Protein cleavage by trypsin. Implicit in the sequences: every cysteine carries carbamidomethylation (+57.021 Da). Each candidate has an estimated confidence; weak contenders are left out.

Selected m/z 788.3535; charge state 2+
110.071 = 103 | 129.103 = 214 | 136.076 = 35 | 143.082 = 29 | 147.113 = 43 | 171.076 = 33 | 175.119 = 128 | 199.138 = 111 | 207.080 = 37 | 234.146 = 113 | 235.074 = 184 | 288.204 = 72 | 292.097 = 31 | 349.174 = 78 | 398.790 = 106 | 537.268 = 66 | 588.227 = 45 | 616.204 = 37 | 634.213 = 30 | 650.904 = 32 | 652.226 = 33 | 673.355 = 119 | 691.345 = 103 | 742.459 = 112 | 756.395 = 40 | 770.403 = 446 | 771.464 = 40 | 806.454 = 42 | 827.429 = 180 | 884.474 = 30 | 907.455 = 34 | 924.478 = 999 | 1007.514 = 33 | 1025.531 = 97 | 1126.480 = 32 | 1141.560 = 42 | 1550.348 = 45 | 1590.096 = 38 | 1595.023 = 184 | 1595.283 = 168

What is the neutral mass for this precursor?
Result 1574.692 Da; calc: (m/z − 1.00728) × 2.

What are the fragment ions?
y1 147.11; y2 234.15; y3 349.17; y6 673.36; y7 770.40; y8 827.43; y9 924.48; y10 1025.53; b2 235.07; b3 292.10; b7 652.23; y1-H2O 129.10; y9-NH3 907.46; y10-H2O 1007.51; b2-CH4SO 171.08; b7-CH4SO 588.23; b7-H2O 634.21; a2 207.08; int PPNID 537.27

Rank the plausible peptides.
#1 M(ox)SGSGDTPGPPNIDSK, near certain, 99%

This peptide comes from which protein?
Serine/threonine protein phosphatase 2A regulatory subunit (G4V7Y4), residues 449 to 464.

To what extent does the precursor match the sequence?
The calculated value is m/z 788.3514, and the resulting error is +2.7 ppm.